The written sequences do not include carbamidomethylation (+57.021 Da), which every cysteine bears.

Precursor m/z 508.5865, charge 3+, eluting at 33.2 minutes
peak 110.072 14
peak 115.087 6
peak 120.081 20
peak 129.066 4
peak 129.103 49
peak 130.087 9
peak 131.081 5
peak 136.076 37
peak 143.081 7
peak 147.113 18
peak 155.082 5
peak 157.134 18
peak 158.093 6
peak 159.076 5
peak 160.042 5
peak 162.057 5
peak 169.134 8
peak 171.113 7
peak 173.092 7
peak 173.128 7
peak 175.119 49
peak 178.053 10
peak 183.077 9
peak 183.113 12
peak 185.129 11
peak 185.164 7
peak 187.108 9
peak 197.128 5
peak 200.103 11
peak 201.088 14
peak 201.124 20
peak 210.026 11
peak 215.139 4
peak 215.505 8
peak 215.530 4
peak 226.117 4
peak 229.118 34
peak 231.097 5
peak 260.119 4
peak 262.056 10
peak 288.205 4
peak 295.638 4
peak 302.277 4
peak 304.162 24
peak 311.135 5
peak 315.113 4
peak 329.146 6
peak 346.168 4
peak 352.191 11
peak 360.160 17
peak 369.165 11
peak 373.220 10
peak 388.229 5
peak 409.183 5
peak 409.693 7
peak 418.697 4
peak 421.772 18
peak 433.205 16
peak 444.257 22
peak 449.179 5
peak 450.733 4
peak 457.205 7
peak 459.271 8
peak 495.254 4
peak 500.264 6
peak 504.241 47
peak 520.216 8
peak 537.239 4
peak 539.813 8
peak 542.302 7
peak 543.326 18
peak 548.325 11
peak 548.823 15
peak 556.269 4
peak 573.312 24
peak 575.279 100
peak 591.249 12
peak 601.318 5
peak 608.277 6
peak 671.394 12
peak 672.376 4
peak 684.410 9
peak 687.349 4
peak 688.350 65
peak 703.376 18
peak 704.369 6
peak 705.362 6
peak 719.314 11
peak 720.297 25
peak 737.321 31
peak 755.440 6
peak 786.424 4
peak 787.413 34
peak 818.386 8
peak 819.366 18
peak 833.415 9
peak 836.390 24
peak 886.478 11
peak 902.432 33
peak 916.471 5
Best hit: QAEHAAEVIAAEER
How sure: secure
Modified residues: none
Molecular formula: C63H102N20O24
Monoisotopic mass: 1522.7376 Da
Precursor mass error: +0.1 ppm
Matched intensity: 47%
Bond coverage: 11 of 13
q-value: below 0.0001
Protein match: Eukaryotic translation initiation factor 3 subunit A (EIF3a, D7FZL6)
Taxon: Ectocarpus siliculosus
Stretches of unproven order: Q1-A2, H4-A5
Marked peaks: 175.12 y1 | 304.16 y2 | 433.21 y3 | 504.24 y4 | 575.28 y5 | 916.47 y8 | 200.10 b2 | 329.15 b3 | 537.24 b5 | 608.28 b6 | 737.32 b7 | 369.17 b7++ | 836.39 b8 | 418.70 b8++ | 158.09 y1-NH3 | 183.08 b2-NH3 | 311.14 b3-H2O | 449.18 b4-NH3 | 520.22 b5-NH3 | 260.12 b5-H2O++ | 591.25 b6-NH3 | 295.64 b6-H2O++ | 719.31 b7-H2O | 720.30 b7-NH3 | 360.16 b7-H2O++ | 818.39 b8-H2O | 819.37 b8-NH3 | 409.69 b8-H2O++ | 115.09 AA-CO internal | 143.08 AA internal | 157.13 IA-CO internal | 173.09 AE-CO internal | 185.13 IA internal | 201.09 AE internal | 201.12 EV-CO internal | 229.12 EV internal | 409.18 AEHA internal | 110.07 immonium H

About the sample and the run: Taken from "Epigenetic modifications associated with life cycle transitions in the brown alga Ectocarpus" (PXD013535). Taxonomy: Ectocarpus siliculosus. Recorded for this sample: strain: Ec32; material: histones from isolated nuclei; extract: acid-extracted histones, SDS-PAGE gel band, protease digest. Digestion was done with trypsin. How were the spectra acquired? On Q Exactive HF-X, using HCD.